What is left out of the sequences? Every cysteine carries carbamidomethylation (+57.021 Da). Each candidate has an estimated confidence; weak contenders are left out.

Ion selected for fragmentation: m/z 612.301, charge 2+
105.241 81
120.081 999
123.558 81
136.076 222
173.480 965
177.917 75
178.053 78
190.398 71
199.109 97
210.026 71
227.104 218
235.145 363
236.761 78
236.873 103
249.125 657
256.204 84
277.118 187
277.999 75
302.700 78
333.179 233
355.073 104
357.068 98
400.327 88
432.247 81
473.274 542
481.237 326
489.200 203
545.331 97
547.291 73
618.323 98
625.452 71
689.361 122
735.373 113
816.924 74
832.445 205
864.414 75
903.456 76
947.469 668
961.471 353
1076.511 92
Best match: VYPEFDPATGK
Certainty: 90%
Molecular formula: C57H82N12O18 | Bond coverage: 4 of 10 | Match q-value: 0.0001 | Source protein: DUF1722 domain-containing protein (DVU_2976, Q726Y0) | Protein positions: 163-173 | Organism: Nitratidesulfovibrio vulgaris | Observed mass: 1222.587 Da
Ions assigned:
105.241 81 ?
120.081 999 immonium F
123.558 81 ?
136.076 222 immonium Y
173.480 965 ?
177.917 75 ?
178.053 78 ?
190.398 71 ?
199.109 97 ?
210.026 71 ?
227.104 218 ?
235.145 363 a2
236.761 78 ?
236.873 103 ?
249.125 657 ?
256.204 84 ?
277.118 187 ?
277.999 75 ?
302.700 78 ?
333.179 233 ?
355.073 104 ?
357.068 98 ?
400.327 88 ?
432.247 81 ?
473.274 542 y5
481.237 326 y9^2
489.200 203 internal PEFD
545.331 97 ?
547.291 73 ?
618.323 98 ?
625.452 71 ?
689.361 122 ?
735.373 113 y7
816.924 74 ?
832.445 205 ?
864.414 75 y8
903.456 76 ?
947.469 668 ?
961.471 353 y9
1076.511 92 ?
Likely also present: FEDGTELVADK, charge 2, m/z 612.29; its peaks: 277.12 = b2, 333.18 = y3, 432.25 = y4, 545.33 = y5, 832.45 = y8, 947.47 = y9, 1076.51 = y10

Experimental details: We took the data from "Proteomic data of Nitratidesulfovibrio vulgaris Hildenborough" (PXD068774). The sample was sourced from Nitratidesulfovibrio vulgaris str. Hildenborough. The protease used was trypsin. Fragment spectra were generated by HCD and measured on Orbitrap Fusion.